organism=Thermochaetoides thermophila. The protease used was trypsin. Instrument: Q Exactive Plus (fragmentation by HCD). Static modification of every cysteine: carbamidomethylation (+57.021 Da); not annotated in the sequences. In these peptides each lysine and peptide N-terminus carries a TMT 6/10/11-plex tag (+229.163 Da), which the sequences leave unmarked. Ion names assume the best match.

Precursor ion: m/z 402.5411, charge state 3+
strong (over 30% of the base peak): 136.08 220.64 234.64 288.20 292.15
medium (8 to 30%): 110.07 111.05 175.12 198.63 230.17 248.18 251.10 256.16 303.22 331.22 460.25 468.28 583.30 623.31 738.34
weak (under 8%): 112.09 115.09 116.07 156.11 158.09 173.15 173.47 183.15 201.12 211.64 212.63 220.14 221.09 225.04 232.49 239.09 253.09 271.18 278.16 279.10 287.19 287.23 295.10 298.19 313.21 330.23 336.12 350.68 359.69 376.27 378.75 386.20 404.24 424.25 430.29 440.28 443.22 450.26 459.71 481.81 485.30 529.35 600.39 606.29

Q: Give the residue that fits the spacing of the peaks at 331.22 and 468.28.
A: The match is histidine (H): gap 137.06, residue mass 137.06.

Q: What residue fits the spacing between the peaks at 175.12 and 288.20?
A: The gap comes to 113.08. The residue that fits is leucine or isoleucine (L/I), residue mass 113.08.

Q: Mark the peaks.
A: [(288.20, "y(2)"), (234.64, "b(2)^2"), (292.15, "b(3)^2"), (136.08, "Y immonium"), (110.07, "H immonium"), (175.12, "y(1)"), (331.22, "b(1)"), (583.30, "b(3)"), (623.31, "y(5)"), (460.25, "y(4)"), (230.17, "cleaved tag"), (468.28, "b(2)"), (738.34, "y(6)"), (251.10, "int DY-CO"), (303.22, "a(1)"), (271.18, "y(2)-NH3"), (440.28, "a(2)"), (158.09, "y(1)-NH3"), (336.12, "int DYG"), (459.71, "b(6)^2"), (112.09, "R-NH3 immonium"), (443.22, "y(4)-NH3"), (450.26, "b(2)-H2O"), (253.09, "int HD"), (279.10, "int DY"), (606.29, "y(5)-NH3"), (221.09, "int YG"), (386.20, "y(3)-NH3")]

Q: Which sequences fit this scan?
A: THDYGDLR
Estimated confidence: firm

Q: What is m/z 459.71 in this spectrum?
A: Identity of m/z 459.71: b(6)^2 - the first 6 residues (THDYGD), charge 2+.

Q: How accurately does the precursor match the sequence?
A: With a calculated m/z of 402.5419, the error comes to -2.0 ppm.